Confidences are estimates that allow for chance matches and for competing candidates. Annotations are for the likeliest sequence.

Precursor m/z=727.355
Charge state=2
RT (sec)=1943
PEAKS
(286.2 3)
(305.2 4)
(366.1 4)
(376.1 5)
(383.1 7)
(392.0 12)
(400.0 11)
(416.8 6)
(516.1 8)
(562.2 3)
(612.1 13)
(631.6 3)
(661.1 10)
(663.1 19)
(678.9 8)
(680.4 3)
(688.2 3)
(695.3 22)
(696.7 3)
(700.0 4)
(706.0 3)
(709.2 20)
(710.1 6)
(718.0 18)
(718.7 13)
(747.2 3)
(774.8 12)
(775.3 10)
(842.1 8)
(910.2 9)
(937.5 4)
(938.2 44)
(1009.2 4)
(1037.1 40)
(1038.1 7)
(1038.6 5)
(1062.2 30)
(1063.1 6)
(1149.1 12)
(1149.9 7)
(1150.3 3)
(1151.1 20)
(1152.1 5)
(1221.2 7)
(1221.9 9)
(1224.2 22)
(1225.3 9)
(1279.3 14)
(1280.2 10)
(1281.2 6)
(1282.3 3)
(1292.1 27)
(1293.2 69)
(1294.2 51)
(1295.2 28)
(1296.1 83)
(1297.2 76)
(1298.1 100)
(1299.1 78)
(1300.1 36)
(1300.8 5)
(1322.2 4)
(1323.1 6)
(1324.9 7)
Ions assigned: 416.8 y3 +NQR; 516.1 y4 +V; 678.9 y5 +Y; 842.1 y6 +Y; 1062.2 y8 +GM[Dioxidation]; 392.0 b1 +[TMTpro]-S; 612.1 b3 +GM[Dioxidation]; 775.3 b4 +Y; 938.2 b5 +Y; 1037.1 b6 +V; 1151.1 b7 +N; 1279.3 b8 +Q; 400.0 y3-17; 661.1 y5-18; 747.2 a4; 910.2 a5; 1009.2 a6; 718.0 prec-18^2+; 1038.1 b6 isotope; 1063.1 y8 isotope; 1152.1 b7 isotope; 1280.2 b8 isotope
Peptide call: [TMTpro]-SGM[Dioxidation]YYVNQR, probability 90%
Modifications: a TMTpro tag on the N-terminus and dioxidation on M3
Molecular formula: C56[13C]7H97N15[15N]2O20S
Bonds covered: 7 of 8
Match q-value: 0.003
Order taken from the database: G2-M3

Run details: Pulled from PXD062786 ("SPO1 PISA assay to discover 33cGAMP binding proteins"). The sample analysed here came from Bacillus phage SPO1. Sample details: material: phage-infected cell lysate; extract: soluble protein after heat treatment (PISA); multiplexed conditions: buffer control, 3′3′-cGAMP 200 µM, 3′3′-cGG 200 µM; heat gradient 48–58 °C. Enzyme used for proteolysis: trypsin. Instrument: Orbitrap Eclipse (fragmentation by CID). MS2 resolution: low (0.5 m/z tolerance).